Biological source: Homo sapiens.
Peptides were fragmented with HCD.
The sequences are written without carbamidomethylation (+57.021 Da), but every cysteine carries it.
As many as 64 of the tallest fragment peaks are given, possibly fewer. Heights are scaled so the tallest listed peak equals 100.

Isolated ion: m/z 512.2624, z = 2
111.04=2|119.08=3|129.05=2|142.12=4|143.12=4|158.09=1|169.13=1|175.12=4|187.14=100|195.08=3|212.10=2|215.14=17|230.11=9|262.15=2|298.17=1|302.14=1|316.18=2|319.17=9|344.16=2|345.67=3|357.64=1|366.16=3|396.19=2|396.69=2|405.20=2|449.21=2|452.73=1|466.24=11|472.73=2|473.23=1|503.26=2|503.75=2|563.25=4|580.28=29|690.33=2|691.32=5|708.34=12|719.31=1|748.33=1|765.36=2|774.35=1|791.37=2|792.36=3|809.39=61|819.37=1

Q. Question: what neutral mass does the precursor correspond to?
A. The m/z less the proton mass (1.00728), all multiplied by 2, is 1022.510 Da.

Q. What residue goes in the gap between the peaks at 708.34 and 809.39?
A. For a gap of 101.05, the match is threonine (T), with residue mass 101.05.

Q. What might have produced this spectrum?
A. TITQNFGSR
Estimated confidence: very high, 99%

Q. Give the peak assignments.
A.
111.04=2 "?"|119.08=3 "?"|129.05=2 "?"|142.12=4 "?"|143.12=4 "?"|158.09=1 "y1-NH3"|169.13=1 "?"|175.12=4 "y1"|187.14=100 "a2"|195.08=3 "?"|212.10=2 "int. TQ-H2O"|215.14=17 "b2"|230.11=9 "int. TQ"|262.15=2 "y2"|298.17=1 "b3-H2O"|302.14=1 "y3-NH3"|316.18=2 "b3"|319.17=9 "y3"|344.16=2 "int. TQN"|345.67=3 "y6-H2O^2"|357.64=1 "?"|366.16=3 "?"|396.19=2 "y7-H2O^2"|396.69=2 "y7-NH3^2"|405.20=2 "y7^2"|449.21=2 "y4-NH3"|452.73=1 "y8-H2O^2"|466.24=11 "y4"|472.73=2 "?"|473.23=1 "?"|503.26=2 "precursor-H2O^2"|503.75=2 "precursor-NH3^2"|563.25=4 "y5-NH3"|580.28=29 "y5"|690.33=2 "y6-H2O"|691.32=5 "y6-NH3"|708.34=12 "y6"|719.31=1 "?"|748.33=1 "?"|765.36=2 "?"|774.35=1 "?"|791.37=2 "y7-H2O"|792.36=3 "y7-NH3"|809.39=61 "y7"|819.37=1 "?"

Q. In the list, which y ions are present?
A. y1, y2, y3, y4, y5, y6 and y7.